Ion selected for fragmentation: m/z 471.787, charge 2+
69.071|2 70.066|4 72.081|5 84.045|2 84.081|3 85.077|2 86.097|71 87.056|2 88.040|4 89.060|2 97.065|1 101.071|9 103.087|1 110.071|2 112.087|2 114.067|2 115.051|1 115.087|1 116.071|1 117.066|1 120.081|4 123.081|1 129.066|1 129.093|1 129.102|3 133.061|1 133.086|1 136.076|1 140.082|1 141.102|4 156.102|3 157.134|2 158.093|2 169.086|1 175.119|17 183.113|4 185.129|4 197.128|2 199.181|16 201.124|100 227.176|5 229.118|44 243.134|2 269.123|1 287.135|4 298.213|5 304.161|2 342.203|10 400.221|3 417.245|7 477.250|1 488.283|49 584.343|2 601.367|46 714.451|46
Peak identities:
mz,ion
175.119,y1 +R
304.161,y2 +E
417.245,y3 +L
488.283,y4 +A
601.367,y5 +I
714.451,y6 +L
229.118,b2 +DI
342.203,b3 +L
158.093,y1-NH3
287.135,y2-NH3
400.221,y3-NH3
584.343,y5-NH3
88.040,a1
201.124,a2
157.134,internal IA-CO
185.129,internal IA
199.181,internal IL-CO
227.176,internal IL
243.134,internal LE
298.213,internal LIA
84.045,imm(E-H2O)
86.097,imm(L/I)
112.087,imm(R-NH3)
Best match: DILIALER
Posterior probability: 99%
PTMs: none
Elemental formula: C42H75N11O13
Protein's organism: Anaerostipes caccae
Neutral mass: 941.559 Da

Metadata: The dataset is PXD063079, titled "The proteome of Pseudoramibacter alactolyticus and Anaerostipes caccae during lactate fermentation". Species in the dataset: Anaerostipes caccae and Pseudoramibacter alactolyticus. The proteins underwent trypsin digestion. The fragmentation method was HCD, and the measurements were made on Q Exactive.